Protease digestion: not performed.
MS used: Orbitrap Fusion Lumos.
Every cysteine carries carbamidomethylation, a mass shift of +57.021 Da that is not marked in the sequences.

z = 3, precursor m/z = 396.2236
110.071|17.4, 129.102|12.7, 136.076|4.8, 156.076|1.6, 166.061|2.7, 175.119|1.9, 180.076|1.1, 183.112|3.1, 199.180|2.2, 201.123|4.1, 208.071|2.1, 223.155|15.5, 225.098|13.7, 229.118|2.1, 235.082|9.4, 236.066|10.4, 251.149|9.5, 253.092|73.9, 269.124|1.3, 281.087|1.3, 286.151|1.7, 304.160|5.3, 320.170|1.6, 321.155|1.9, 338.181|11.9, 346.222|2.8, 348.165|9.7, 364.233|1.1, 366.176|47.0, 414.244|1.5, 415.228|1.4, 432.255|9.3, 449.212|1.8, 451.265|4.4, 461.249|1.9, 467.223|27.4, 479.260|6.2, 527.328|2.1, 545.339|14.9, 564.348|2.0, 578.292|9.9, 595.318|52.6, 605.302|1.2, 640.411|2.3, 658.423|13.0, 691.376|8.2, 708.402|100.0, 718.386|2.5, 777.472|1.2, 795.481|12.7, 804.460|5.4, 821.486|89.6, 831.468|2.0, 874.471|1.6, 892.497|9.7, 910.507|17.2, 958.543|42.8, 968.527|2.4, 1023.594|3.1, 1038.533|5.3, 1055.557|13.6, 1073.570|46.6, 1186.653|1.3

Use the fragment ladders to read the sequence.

In neutral form, the 3+ precursor at m/z 396.2236 has a mass of 1185.649 Da.

The y series is read from the C-terminus and starts from water plus a proton (19.018):
y2 338.181: +319.163 = a mass that would fit R + Y
y3 467.223: +129.042 = E
y4 595.318: +128.095 = K
y5 708.402: +113.084 = L/I
y6 821.486: +113.084 = L/I
y7 958.543: +137.057 = H
y8 1073.570: +115.027 = D
Intact peptide (MH+) less the final y ion: 113.09 = L/I

b fragments, read from the N-terminus, starting with one proton (1.007):
b2 229.118: +228.111 = a mass that would fit D + L/I, or E + V, or M + P
b3 366.176: +137.058 = H
b4 479.260: +113.084 = L/I

So far the sequence reads LDHLLKE[gap 319.163], with masses in place of the unread parts. Mass does not tell L from I, so L stands for either.

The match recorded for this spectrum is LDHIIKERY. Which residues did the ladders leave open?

RY weighs 319.164, for the gap of 319.163.
Peptide mass: 1185.651 Da (calculated).

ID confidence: secure, 99%
Explained peaks: imm. H = 110.071, imm. Y = 136.076, a2 = 201.123, int(HI-CO) = 223.155, int(DH-CO) = 225.098, b2 = 229.118, int(HI) = 251.149, int(DH) = 253.092, int(ER) = 286.151, y2-H2O = 320.170, y2-NH3 = 321.155, y2 = 338.181, b3-H2O = 348.165, int(HII) = 364.233, b3 = 366.176, int(KER) = 414.244, y3-H2O = 449.212, a4 = 451.265, b4-H2O = 461.249, y3 = 467.223, b4 = 479.260, int(IKER) = 527.328, y4-NH3 = 578.292, y4 = 595.318, y5-NH3 = 691.376, y5 = 708.402, y6-NH3 = 804.460, y6 = 821.486, b7-H2O = 831.468, y7 = 958.543, y8-H2O = 1055.557, y8 = 1073.570, parent = 1186.653